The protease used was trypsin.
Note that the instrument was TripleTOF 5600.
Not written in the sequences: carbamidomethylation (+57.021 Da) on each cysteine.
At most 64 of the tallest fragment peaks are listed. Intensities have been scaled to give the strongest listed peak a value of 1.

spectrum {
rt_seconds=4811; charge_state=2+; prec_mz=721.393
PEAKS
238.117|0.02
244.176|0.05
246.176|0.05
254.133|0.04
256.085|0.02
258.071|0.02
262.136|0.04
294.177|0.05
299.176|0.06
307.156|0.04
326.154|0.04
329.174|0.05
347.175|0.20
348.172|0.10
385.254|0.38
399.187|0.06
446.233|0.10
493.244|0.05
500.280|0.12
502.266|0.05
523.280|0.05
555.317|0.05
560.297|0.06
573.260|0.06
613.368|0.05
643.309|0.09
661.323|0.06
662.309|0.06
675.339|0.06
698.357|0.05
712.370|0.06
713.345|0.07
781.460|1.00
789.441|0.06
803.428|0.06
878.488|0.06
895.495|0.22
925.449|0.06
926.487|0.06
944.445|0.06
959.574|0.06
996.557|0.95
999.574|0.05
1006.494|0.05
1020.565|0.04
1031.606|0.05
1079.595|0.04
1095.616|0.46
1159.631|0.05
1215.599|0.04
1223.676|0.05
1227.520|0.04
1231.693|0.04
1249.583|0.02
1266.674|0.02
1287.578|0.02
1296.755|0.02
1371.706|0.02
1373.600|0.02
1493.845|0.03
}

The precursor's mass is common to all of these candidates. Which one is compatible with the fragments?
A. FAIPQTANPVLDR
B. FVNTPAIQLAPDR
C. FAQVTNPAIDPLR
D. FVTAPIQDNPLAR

C. b and y ions matched to peaks: 1 for A, 0 for B, 11 for C and 0 for D.

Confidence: 99%
Labelled peaks: {"b_3": 347.175, "y_3": 385.254, "b_4": 446.233, "y_4": 500.280, "y_5": 613.368, "b_6-18": 643.309, "b_6": 661.323, "y_7": 781.460, "y_8-17": 878.488, "y_8": 895.495, "y_9": 996.557, "y_10": 1095.616, "y_11": 1223.676}